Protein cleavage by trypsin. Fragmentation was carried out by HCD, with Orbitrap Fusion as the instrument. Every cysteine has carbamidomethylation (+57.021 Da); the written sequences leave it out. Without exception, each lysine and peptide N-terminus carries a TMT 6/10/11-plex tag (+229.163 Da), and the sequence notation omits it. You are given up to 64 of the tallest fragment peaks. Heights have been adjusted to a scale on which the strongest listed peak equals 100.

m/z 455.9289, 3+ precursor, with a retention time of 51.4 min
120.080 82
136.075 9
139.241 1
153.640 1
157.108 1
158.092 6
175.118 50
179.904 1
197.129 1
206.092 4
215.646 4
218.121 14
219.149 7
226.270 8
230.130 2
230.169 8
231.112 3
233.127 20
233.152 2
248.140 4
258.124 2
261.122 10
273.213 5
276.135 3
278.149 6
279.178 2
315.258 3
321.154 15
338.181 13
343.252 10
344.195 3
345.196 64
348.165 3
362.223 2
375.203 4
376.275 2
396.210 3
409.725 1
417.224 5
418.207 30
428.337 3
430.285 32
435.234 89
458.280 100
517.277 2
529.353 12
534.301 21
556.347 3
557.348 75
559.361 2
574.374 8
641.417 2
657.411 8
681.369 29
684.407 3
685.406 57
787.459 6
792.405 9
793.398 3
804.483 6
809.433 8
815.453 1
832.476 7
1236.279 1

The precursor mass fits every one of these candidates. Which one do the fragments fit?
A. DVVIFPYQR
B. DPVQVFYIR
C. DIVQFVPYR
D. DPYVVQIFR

DIVQFVPYR, candidate C. The counts of b and y ions that match are 2 for A, 2 for B, 12 for C and 2 for D.

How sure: confident, 99%
Peak assignments:
imm(F)	120.080
imm(Y)	136.075
y_1-H2O+	157.108
y_1-NH3+	158.092
y_1+	175.118
int VP	197.129
y_3++	218.121
whole tag	230.169
int PY-CO	233.127
int QF-CO	248.140
int PY	261.122
int QF	276.135
y_2-NH3+	321.154
y_2+	338.181
int FVP	344.195
b_1+	345.196
int VQF	375.203
y_3-H2O+	417.224
y_3-NH3+	418.207
a_2+	430.285
y_3+	435.234
b_2+	458.280
y_4-NH3+	517.277
a_3+	529.353
y_4+	534.301
b_3+	557.348
a_4+	657.411
y_5+	681.369
b_4+	685.406
y_6-NH3+	792.405
a_5+	804.483
y_6+	809.433
b_5-NH3+	815.453
b_5+	832.476